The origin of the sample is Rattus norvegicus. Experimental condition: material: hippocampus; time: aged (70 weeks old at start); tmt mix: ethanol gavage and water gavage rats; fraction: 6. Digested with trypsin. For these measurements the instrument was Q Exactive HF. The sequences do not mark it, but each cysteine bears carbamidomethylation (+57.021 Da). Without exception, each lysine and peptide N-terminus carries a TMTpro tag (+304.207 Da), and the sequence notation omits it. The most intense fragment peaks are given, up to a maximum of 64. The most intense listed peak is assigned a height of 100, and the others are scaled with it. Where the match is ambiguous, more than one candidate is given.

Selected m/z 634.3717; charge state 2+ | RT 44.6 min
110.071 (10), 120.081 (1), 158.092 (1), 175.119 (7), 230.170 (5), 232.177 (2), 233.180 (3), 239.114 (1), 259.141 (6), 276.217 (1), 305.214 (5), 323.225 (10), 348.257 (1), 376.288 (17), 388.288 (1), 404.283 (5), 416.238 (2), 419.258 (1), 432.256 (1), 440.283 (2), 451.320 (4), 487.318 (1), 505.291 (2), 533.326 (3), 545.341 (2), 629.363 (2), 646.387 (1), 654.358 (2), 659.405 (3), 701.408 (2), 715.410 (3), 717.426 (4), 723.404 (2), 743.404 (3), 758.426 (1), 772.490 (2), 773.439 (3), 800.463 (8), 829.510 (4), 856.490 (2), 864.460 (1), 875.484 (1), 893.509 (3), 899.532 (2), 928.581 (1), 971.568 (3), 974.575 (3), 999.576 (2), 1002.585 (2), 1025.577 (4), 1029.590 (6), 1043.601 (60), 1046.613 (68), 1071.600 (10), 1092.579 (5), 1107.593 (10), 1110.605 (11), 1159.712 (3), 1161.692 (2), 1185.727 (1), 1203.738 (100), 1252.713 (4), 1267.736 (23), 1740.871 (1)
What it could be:
1. VM[Oxidation]ATIGVTR, 90%
Molecular formula: C48[13C]7H99N13[15N]2O16S | Precursor mass error: -0.2 ppm | Share of listed intensity explained: 22% | Neutral mass: 1266.729 Da | Order taken from the database: V7-T8
Fragment assignments:
110.071 10 unassigned
120.081 1 unassigned
158.092 1 y1-NH3
175.119 7 y1
230.170 5 unassigned
232.177 2 unassigned
233.180 3 unassigned
239.114 1 unassigned
259.141 6 y2-NH3
276.217 1 unassigned
305.214 5 intact tag
323.225 10 unassigned
348.257 1 unassigned
376.288 17 a1
388.288 1 unassigned
404.283 5 b1
416.238 2 unassigned
419.258 1 unassigned
432.256 1 y4
440.283 2 unassigned
451.320 4 unassigned
487.318 1 b2-CH4SO
505.291 2 unassigned
533.326 3 unassigned
545.341 2 y5
629.363 2 y6-NH3
646.387 1 y6
654.358 2 unassigned
659.405 3 b4-CH4SO
701.408 2 unassigned
715.410 3 unassigned
717.426 4 y7
723.404 2 b4
743.404 3 unassigned
758.426 1 unassigned
772.490 2 b5-CH4SO
773.439 3 unassigned
800.463 8 y8-CH4SO
829.510 4 b6-CH4SO
856.490 2 unassigned
864.460 1 y8
875.484 1 unassigned
893.509 3 b6
899.532 2 unassigned
928.581 1 b7-CH4SO
971.568 3 unassigned
974.575 3 b7-H2O
999.576 2 unassigned
1002.585 2 unassigned
1025.577 4 unassigned
1029.590 6 unassigned
1043.601 60 unassigned
1046.613 68 unassigned
1071.600 10 unassigned
1092.579 5 unassigned
1107.593 10 unassigned
1110.605 11 unassigned
1159.712 3 unassigned
1161.692 2 unassigned
1185.727 1 unassigned
1203.738 100 unassigned
1252.713 4 unassigned
1267.736 23 p
1740.871 1 unassigned